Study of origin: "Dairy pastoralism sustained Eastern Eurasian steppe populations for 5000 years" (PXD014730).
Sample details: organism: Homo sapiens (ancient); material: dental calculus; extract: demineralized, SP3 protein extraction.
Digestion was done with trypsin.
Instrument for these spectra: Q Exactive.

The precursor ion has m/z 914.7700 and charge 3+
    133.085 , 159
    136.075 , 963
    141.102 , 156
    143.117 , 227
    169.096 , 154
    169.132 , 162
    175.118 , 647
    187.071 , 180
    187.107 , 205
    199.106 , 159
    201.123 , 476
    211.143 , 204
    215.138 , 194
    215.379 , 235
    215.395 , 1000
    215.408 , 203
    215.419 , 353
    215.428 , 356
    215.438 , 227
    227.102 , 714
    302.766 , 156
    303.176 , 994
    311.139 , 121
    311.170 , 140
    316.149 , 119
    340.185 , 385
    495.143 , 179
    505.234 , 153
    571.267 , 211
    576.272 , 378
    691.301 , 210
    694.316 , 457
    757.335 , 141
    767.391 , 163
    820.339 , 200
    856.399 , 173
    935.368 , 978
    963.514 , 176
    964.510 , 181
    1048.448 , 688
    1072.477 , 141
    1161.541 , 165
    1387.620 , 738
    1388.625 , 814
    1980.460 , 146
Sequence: GVQ[+0.9840]DAVDAVTDVIAPELIDEDASDQR, fairly confident, 85%; else another sequence or form, doubtful, 15%
Formula: C114H184N30O48 | Precursor mass error: +0.1 ppm | Matched intensity: 62%
Peak annotations:
y1 +R: 175.118
y2 +Q: 303.176
y4 +SD: 505.234
y5 +A: 576.272
y6 +D: 691.301
y7 +E: 820.339
y8 +D: 935.368
y9 +I: 1048.448
y10 +L: 1161.541
y12 +PE: 1387.620
y12^2: 694.316
b6: 571.267
b8 +DA: 757.335
b9 +V: 856.399
b11 +TD: 1072.477
internal-AP-28: 141.102
internal-AP: 169.096
internal-DA: 187.071
internal-PE-28: 199.106
internal-VT: 201.123
internal-PE: 227.102
internal-VTD: 316.149
internal-PEL: 340.185
y12+i: 1388.625